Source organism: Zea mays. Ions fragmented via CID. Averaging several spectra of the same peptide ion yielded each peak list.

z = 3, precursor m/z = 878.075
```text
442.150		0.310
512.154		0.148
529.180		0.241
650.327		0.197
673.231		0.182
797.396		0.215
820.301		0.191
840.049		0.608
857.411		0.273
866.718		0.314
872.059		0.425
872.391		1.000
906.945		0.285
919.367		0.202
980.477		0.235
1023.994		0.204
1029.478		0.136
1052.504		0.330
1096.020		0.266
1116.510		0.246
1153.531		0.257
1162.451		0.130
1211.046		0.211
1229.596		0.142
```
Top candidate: NPDDSGSFVQDLQISTMFTHHQK
Estimated confidence: 99%
Next best: nothing close
Mods: none; Explained intensity: 95%; Bond coverage: 15 of 22; Protein's organism: Zea mays; Residues the ladder does not order: Q10-D11, L12-Q13, T16-M17, T19-K23
What each peak is: 650.327 y5+; 797.396 y6+; 1029.478 y8+; 1116.510 y9+; 1229.596 y10+; 857.411 y14++; 906.945 y15++; 980.477 y16++; 1023.994 y17++; 1052.504 y18++; 1096.020 y19++; 1153.531 y20++; 1211.046 y21++; 840.049 y22+++; 442.150 b4+; 529.180 b5+; 673.231 b7+; 820.301 b8+; 919.367 b9+; 1162.451 b11+; 512.154 b5-NH3+; 872.059 prec-H2O+++; 872.391 prec-NH3+++